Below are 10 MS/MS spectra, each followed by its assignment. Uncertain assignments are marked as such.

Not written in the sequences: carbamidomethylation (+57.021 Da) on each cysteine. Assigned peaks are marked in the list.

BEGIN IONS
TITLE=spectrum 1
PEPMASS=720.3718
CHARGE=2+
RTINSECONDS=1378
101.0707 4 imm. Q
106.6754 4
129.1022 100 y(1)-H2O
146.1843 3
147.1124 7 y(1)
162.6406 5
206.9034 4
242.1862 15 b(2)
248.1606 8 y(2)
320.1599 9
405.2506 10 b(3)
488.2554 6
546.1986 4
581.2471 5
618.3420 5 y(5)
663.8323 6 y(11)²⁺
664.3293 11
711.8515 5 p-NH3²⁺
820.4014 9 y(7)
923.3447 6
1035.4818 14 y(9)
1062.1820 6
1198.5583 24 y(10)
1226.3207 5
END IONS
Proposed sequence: LKYSQSDLEQTK - near certain
Matched intensity: 76%
Source protein: Structural maintenance of chromosomes protein 1A (SMC1A, Q14683)

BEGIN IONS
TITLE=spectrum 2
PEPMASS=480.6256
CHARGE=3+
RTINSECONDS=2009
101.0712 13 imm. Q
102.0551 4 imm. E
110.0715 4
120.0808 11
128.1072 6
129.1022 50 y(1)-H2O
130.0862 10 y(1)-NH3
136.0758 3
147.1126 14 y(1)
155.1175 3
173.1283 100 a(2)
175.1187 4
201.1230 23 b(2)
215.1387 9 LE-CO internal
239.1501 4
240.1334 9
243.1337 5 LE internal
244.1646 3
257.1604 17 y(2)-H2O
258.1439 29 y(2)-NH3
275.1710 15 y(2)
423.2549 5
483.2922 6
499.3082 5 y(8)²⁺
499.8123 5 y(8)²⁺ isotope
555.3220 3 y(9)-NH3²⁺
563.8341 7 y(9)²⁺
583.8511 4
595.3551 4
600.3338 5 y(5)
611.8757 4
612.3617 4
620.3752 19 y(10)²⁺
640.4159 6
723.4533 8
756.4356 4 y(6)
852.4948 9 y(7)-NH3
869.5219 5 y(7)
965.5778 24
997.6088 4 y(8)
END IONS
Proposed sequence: TVLEKLRPLDQK - near certain
Matched intensity: 76%
Source protein: Neuroguidin (NGDN, Q8NEJ9)

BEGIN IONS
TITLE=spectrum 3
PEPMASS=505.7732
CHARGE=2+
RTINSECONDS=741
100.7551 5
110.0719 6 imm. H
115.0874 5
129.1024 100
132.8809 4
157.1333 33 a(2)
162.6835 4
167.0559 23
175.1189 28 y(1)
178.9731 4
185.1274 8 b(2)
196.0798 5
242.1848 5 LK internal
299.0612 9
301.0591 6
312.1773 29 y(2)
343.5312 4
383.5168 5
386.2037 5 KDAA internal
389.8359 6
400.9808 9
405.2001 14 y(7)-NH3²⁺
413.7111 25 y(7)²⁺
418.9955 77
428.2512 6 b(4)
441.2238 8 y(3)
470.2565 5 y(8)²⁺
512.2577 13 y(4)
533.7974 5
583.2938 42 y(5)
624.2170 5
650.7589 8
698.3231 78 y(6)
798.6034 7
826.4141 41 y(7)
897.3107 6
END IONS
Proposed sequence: ALKDAAEHR - near certain
Matched intensity: 54%
Source protein: Small ribosomal subunit protein mS26 (MRPS26, Q9BYN8)

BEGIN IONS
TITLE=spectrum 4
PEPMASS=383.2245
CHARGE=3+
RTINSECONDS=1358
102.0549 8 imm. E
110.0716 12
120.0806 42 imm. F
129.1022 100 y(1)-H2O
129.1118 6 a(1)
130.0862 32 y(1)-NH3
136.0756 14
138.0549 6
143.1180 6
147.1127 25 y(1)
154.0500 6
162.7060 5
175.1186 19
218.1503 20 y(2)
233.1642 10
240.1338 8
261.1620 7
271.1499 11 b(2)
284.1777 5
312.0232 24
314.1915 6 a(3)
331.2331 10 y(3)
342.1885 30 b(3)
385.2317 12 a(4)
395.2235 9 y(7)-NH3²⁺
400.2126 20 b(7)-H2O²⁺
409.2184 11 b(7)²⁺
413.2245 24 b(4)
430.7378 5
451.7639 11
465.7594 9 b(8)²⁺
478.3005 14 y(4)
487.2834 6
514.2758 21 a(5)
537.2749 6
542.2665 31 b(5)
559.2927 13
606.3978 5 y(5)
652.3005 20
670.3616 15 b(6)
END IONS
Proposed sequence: RNAAEKFLAK - near certain
Matched intensity: 71%
Source protein: Interferon-inducible double-stranded RNA-dependent protein kinase activator A (PRKRA, O75569)

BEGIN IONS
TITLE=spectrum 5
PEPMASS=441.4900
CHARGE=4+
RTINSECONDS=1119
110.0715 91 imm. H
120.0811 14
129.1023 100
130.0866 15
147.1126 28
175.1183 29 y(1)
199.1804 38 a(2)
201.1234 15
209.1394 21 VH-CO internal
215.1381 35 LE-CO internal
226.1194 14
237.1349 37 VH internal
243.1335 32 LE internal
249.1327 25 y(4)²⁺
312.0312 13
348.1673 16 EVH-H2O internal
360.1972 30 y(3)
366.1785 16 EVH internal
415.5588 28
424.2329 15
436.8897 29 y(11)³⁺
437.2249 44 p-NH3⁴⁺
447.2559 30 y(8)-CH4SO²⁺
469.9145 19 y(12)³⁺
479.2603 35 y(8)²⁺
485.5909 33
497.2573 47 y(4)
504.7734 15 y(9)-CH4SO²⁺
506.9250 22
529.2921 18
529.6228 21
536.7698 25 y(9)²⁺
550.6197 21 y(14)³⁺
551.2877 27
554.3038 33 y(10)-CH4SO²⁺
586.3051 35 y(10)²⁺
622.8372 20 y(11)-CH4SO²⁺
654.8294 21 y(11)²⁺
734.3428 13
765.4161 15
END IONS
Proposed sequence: ILEVHVDKGM(+15.99)KHGQR - near certain
Matched intensity: 66%
Source protein: DnaJ homolog subfamily A member 2 (DNAJA2, O60884)

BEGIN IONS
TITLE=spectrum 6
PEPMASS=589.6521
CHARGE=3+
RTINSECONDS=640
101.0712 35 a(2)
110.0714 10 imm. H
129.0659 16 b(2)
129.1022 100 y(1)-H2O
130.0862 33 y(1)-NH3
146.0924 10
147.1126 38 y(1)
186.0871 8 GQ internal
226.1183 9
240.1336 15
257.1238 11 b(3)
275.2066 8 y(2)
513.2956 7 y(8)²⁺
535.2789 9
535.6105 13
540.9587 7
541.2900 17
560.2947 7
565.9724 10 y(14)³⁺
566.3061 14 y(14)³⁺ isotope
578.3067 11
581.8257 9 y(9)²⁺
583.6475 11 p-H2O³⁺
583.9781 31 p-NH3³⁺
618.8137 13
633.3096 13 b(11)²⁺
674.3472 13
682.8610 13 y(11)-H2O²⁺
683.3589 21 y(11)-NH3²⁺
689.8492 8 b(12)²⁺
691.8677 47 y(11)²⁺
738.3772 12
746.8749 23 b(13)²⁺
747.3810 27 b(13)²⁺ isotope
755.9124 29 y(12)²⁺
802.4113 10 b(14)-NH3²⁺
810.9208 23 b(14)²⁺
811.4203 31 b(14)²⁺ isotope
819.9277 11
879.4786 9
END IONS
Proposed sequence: AGQKGYHHRTEINKK - toss-up; AGQKGYHHRTELNKK - toss-up

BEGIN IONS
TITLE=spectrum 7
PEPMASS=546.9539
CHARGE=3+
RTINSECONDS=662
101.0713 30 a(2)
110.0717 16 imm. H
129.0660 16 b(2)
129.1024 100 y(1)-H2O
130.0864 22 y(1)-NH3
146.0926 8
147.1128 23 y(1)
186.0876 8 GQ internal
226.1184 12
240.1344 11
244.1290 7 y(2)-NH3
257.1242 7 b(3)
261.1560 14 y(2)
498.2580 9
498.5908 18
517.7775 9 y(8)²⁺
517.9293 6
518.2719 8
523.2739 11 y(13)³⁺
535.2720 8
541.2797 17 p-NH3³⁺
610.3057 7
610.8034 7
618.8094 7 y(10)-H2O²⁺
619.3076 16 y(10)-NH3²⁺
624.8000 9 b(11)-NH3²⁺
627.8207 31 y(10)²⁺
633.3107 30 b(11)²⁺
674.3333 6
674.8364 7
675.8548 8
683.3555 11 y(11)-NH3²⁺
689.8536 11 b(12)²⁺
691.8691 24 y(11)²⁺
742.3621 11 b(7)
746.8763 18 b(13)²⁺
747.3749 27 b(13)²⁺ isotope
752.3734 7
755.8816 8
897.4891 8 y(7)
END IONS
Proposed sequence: AGQKGYHHRTEINK - toss-up; AGQKGYHHRTELNK - toss-up

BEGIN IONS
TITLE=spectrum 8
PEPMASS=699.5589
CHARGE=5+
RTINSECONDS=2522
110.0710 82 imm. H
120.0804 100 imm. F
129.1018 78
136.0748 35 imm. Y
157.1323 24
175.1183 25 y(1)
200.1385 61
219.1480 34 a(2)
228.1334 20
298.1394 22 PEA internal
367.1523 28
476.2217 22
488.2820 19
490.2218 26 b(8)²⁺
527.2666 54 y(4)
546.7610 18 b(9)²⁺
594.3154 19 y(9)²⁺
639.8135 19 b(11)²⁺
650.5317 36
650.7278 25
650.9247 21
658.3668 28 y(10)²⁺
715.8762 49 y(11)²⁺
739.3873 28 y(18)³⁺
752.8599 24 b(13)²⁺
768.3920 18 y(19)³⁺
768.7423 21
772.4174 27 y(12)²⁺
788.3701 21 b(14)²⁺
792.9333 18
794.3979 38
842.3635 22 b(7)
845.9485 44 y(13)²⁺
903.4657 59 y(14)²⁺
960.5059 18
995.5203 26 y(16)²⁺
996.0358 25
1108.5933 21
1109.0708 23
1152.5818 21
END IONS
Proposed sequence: FVHSENQHLVSPEALDFLDKLLRYDHQSR - near certain
Matched intensity: 60%

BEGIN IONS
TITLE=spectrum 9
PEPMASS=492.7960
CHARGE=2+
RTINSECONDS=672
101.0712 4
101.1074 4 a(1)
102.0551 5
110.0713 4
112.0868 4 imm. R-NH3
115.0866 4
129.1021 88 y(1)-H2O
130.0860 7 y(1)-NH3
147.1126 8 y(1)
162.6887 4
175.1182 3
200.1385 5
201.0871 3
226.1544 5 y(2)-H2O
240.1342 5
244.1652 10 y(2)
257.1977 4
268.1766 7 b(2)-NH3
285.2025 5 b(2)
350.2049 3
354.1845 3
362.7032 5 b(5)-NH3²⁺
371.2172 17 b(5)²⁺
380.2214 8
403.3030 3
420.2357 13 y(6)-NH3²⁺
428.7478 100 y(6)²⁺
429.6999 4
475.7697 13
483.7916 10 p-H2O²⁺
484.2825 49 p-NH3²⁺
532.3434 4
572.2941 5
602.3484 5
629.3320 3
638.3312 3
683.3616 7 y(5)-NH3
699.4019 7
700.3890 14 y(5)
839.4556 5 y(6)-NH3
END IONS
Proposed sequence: KRWNRPK - very likely
Matched intensity: 78%
Source protein: Large ribosomal subunit protein uL18 (RPL5, P46777)

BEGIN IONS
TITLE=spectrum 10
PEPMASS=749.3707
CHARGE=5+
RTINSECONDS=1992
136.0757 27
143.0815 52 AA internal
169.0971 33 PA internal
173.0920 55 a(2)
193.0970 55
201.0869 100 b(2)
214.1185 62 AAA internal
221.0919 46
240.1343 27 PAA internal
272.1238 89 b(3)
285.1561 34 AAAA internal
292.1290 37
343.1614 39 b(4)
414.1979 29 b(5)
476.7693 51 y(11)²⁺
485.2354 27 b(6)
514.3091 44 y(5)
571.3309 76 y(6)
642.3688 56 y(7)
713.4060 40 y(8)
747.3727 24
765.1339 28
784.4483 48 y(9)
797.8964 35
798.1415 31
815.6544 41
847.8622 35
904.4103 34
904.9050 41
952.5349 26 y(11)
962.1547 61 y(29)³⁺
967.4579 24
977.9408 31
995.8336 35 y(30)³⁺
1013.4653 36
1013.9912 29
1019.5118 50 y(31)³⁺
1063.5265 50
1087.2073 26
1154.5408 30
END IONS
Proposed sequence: AEAAAAAMATPARPGEAEDAAERPLQDEPAAAAGPGKGR - very likely
Matched intensity: 61%
Source protein: Zinc finger CCHC domain-containing protein 3 (ZCCHC3, Q9NUD5)

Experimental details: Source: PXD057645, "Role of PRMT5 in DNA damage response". The biological source of the sample is Homo sapiens. The study examines PRMT5, a symmetric arginine dimethyltransferase, and its interacting nuclear and mitochondrial proteins in human cells, and evaluates arginine methylation of these partners. Proteins were cut into peptides with trypsin. Instrument: Orbitrap Exploris 240 (fragmentation by HCD).